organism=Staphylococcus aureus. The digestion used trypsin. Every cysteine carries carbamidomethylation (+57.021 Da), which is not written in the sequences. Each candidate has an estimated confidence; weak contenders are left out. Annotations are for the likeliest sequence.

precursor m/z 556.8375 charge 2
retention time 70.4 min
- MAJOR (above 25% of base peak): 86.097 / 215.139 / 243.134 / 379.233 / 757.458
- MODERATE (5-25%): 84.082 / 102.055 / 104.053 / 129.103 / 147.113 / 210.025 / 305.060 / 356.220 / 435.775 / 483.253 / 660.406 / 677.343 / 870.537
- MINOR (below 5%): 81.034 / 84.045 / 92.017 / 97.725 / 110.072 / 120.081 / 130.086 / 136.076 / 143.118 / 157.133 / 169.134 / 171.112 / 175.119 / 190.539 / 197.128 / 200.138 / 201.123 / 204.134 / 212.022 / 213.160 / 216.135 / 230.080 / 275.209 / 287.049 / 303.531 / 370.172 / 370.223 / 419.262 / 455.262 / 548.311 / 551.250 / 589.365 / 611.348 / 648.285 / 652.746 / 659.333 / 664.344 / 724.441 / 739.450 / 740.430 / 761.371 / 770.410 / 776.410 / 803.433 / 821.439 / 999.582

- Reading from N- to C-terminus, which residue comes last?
  Lysine, written K.

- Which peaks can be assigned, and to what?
  m/z 147.113: y1 +K
m/z 275.209: y2 +K
m/z 589.365: y5 +SNI
m/z 660.406: y6 +A
m/z 757.458: y7 +P
m/z 379.233: y7²⁺
m/z 870.537: y8 +L
m/z 435.775: y8²⁺
m/z 999.582: y9 +E
m/z 243.134: b2 +LE
m/z 356.220: b3 +L
m/z 611.348: b6 +PAS
m/z 129.103: y1-H2O
m/z 130.086: y1-NH3
m/z 739.450: y7-H2O
m/z 740.430: y7-NH3
m/z 370.223: y7-H2O²⁺
m/z 821.439: b8-NH3
m/z 215.139: a2
m/z 370.172: internal PASN
m/z 84.045: Imm-E-H2O
m/z 84.082: Imm-K-NH3
m/z 86.097: Imm-L/I
m/z 102.055: Imm-E

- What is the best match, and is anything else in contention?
  LELPASNIKK
Est. probability: 99%
Probable co-eluting peptide: SSEKTDLMVEESKGK, charge 3, m/z 556.61; its peaks: y2 204.134, y4 419.262, b6 648.285, y6 677.343, b7 761.371